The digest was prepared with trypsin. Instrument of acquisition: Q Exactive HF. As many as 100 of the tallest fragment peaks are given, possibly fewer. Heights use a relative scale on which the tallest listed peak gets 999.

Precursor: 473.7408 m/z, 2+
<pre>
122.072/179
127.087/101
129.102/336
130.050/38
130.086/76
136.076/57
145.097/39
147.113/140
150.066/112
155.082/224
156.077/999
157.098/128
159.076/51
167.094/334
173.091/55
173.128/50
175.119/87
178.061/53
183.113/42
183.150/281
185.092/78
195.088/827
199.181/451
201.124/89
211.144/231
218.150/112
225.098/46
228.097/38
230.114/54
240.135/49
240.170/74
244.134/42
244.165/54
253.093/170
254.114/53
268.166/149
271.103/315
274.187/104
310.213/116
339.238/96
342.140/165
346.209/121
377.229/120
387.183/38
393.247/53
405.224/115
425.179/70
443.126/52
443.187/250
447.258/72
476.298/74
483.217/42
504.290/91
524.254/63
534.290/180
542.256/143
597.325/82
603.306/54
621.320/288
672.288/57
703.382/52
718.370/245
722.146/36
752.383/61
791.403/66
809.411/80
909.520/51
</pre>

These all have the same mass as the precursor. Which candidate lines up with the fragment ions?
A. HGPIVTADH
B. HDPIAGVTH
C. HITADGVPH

Answer: A (HGPIVTADH). The counts of b and y ions that match are 10 for A, 5 for B and 4 for C.

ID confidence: 0.99
Labelled peaks: 156.077 y1, 271.103 y2, 342.140 y3, 443.187 y4, 542.256 y5, 809.411 y8, 195.088 b2, 405.224 b4, 504.290 b5, 791.403 b8, 253.093 y2-H2O, 425.179 y4-H2O, 167.094 a2, 377.229 a4, 476.298 a5, 127.087 internal GP-CO, 145.097 internal TA-CO, 155.082 internal GP, 173.091 internal TA, 173.128 internal VT-CO, 183.113 internal VT-H2O, 183.150 internal PI-CO, 201.124 internal VT, 211.144 internal PI, 268.166 internal GPI, 310.213 internal PIV, 597.325 internal PIVTAD